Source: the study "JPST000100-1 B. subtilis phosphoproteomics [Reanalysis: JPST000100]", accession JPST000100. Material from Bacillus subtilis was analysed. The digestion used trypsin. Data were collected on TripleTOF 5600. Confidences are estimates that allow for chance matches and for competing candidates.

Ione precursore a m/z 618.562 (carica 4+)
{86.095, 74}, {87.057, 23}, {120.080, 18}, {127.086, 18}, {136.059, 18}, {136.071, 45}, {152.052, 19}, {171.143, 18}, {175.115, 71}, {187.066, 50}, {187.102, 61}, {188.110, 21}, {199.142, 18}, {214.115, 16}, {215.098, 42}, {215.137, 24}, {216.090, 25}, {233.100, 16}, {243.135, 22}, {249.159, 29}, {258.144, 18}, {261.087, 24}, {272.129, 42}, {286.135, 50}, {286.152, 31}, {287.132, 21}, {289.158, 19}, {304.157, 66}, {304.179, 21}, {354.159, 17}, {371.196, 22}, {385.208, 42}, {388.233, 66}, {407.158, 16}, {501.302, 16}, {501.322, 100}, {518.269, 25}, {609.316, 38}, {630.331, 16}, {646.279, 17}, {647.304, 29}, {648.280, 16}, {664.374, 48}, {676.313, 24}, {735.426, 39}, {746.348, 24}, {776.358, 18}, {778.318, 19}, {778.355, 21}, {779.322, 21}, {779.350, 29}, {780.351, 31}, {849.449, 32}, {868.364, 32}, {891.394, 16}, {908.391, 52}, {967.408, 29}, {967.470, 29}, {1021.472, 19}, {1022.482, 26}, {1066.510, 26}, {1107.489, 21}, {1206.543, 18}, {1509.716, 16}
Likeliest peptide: DAVVVADRHESGDASINAYLVNR - 90%
Modified residues: none; Formula: C104H167N33O37; Theoretical neutral mass: 2470.2201 Da; Intensity explained: 30%; Cleavages seen: 10 of 22; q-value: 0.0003; Protein match: Surfactin synthase subunit 3 (srfAC, Q08787); Protein's organism: Bacillus subtilis; Precursor neutral mass: 2470.219 Da
Marked peaks: 501.322 y4, 86.095 immonium L/I, 388.233 y3, 286.135 b3, 664.374 y5, 385.208 b4, 735.426 y6, 609.316 y11-H2O++, 849.449 y7, 676.313 b13++, 746.348 b15-H2O++, 289.158 y2, 258.144 a3, 1509.716 b15